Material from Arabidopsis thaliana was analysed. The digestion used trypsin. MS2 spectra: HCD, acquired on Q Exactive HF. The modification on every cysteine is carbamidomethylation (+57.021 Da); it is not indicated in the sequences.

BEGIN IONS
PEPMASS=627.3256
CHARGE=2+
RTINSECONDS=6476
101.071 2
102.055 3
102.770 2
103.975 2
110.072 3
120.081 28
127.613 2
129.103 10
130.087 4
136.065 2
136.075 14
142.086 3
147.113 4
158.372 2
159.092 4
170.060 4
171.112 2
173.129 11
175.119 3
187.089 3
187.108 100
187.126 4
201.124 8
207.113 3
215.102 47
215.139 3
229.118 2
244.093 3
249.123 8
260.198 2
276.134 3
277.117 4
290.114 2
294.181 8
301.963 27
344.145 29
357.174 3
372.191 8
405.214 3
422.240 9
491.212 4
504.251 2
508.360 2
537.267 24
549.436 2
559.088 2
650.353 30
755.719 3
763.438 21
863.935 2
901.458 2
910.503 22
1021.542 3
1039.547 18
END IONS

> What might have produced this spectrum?
DVEFLLDQFK
Est. probability: 0.99

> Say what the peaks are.
101.07 -> imm Q; 102.06 -> imm E; 120.08 -> imm F; 129.10 -> y1-18; 130.09 -> y1-17; 147.11 -> y1; 187.11 -> a2; 201.12 -> internal VE-28; 215.10 -> b2; 229.12 -> internal VE; 244.09 -> internal DQ; 249.12 -> internal EF-28; 276.13 -> internal QF; 277.12 -> internal EF; 294.18 -> y2; 344.15 -> b3; 357.17 -> internal LDQ; 405.21 -> y3-17; 422.24 -> y3; 491.21 -> b4; 537.27 -> y4; 650.35 -> y5; 763.44 -> y6; 910.50 -> y7; 1021.54 -> y8-18; 1039.55 -> y8

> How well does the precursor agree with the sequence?
The mass error is +2.1 ppm, as the calculated m/z is 627.3243.